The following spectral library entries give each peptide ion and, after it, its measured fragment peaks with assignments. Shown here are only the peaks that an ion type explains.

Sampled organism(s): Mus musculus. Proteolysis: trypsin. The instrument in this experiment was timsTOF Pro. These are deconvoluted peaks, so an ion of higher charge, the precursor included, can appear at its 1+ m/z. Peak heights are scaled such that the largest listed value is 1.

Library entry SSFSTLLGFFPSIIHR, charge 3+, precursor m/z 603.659
  304.127 = 0.032 = b3-H2O+
  312.176 = 0.029 = y2+
  322.137 = 0.020 = b3+
  415.254 = 0.035 = int. STLL
  425.263 = 0.024 = y3+
  492.208 = 0.041 = b5-H2O+
  538.346 = 0.070 = y4+
  605.301 = 0.064 = b6-H2O+
  608.349 = 0.033 = y5-NH3+
  625.378 = 0.222 = y5+
  705.401 = 0.029 = y6-NH3+
  722.430 = 1.000 = y6+
  793.411 = 0.020 = b8+
  809.442 = 0.020 = y14-NH3++
  851.488 = 0.020 = y7-H2O+
  869.498 = 0.335 = y7+
  922.462 = 0.013 = b9-H2O+
  940.470 = 0.037 = b9+
  1016.569 = 0.087 = y8+
  1073.587 = 0.157 = y9+
  1186.670 = 0.047 = y10+
  1382.801 = 0.016 = y12-H2O+
  1400.808 = 0.020 = y12+
  1616.886 = 0.024 = y14-H2O+
Confidence: near certain, 99%

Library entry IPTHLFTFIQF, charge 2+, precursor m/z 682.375
  261.157 = 0.023 = int. LF
  276.133 = 0.259 = y2-H2O+
  277.118 = 0.120 = y2-NH3+
  294.142 = 0.033 = y2+
  336.164 = 0.020 = int. PTH
  362.206 = 0.026 = int. LFT
  407.225 = 0.086 = y3+
  421.255 = 0.084 = a4+
  449.251 = 0.115 = b4+
  499.268 = 0.030 = int. THLF
  534.339 = 0.054 = a5+
  562.334 = 0.184 = b5+
  697.366 = 0.121 = int. PTHLFT
  709.401 = 0.201 = b6+
  792.439 = 0.291 = b7-H2O+
  810.449 = 0.302 = b7+
  929.521 = 0.192 = a8+
  939.508 = 0.337 = b8-H2O+
  957.516 = 1.000 = b8+
  1070.602 = 0.404 = b9+
Confidence: near certain, 99%

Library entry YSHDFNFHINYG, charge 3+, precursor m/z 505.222
  239.107 = 0.028 = y2+
  377.147 = 0.056 = int. DFN
  398.218 = 0.051 = int. FHI
  503.189 = 0.247 = b4+
  546.241 = 0.059 = int. FNFH
  572.754 = 0.048 = b9-NH3++
  603.287 = 0.033 = y5+
  629.271 = 0.029 = b10-H2O++
  733.331 = 0.030 = y6-NH3+
  736.306 = 0.027 = a6+
  764.301 = 0.045 = b6+
  864.383 = 0.043 = y7+
  894.342 = 0.020 = b7-NH3+
  911.360 = 0.229 = b7+
  1020.430 = 0.379 = a8+
  1030.410 = 0.085 = b8-H2O+
  1048.428 = 0.529 = b8+
  1133.513 = 0.019 = a9+
  1161.507 = 0.198 = b9+
  1275.550 = 1.000 = b10+
Confidence: near certain, 98%